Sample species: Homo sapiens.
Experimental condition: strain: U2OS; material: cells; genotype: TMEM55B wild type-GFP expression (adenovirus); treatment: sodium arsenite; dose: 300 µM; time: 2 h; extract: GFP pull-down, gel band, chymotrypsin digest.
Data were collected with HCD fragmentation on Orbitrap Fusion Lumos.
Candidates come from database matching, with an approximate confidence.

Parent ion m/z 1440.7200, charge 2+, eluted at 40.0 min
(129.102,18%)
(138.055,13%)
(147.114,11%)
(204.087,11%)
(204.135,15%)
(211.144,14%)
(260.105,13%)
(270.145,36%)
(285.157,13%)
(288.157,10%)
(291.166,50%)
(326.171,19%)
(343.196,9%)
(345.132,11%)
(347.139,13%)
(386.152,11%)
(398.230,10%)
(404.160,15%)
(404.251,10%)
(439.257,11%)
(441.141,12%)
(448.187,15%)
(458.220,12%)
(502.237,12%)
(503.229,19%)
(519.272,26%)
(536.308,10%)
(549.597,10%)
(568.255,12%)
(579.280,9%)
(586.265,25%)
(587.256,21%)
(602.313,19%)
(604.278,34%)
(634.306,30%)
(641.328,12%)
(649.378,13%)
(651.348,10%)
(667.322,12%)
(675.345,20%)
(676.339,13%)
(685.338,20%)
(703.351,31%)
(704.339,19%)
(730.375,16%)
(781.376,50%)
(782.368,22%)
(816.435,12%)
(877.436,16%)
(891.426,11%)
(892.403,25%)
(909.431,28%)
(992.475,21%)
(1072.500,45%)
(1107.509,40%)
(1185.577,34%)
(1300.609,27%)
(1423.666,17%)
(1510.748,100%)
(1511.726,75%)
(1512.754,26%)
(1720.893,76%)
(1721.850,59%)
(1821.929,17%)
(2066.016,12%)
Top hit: VTSMQGVINETPLPIDLYQFDDISGK
Confidence in the match: very strong, 99%
Chemical formula: C128H202N30O43S; Theoretical neutral mass: 2879.4263 Da; Error: -0.3 ppm; Share of listed intensity explained: 62%; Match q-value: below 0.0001; Protein match: Teneurin-3 (TENM3, Q9P273); Residues: 2027-2052; Protein's organism: Homo sapiens
What each peak is:
* 129.102 = y1-H2O
* 147.114 = y1
* 204.135 = y2
* 211.144 = int(PL)
* 260.105 = int(MQ)
* 270.145 = b3-H2O
* 285.157 = int(QGV)
* 288.157 = b3
* 291.166 = y3
* 326.171 = int(PID)
* 347.139 = int(SMQ)
* 404.160 = int(SMQG)
* 404.251 = y4
* 439.257 = int(LPID)
* 448.187 = int(TSMQ)
* 519.272 = y5
* 536.308 = int(PLPID)
* 586.265 = b6-H2O
* 587.256 = b6-NH3
* 604.278 = b6
* 634.306 = y6
* 685.338 = b7-H2O
* 703.351 = b7
* 730.375 = int(PIDLYQ)
* 781.376 = y7
* 816.435 = b8
* 891.426 = y8-H2O
* 892.403 = y8-NH3
* 909.431 = y8
* 1072.500 = y9
* 1185.577 = y10
* 1300.609 = y11
* 1510.748 = y13
* 1720.893 = y15
* 1821.929 = y16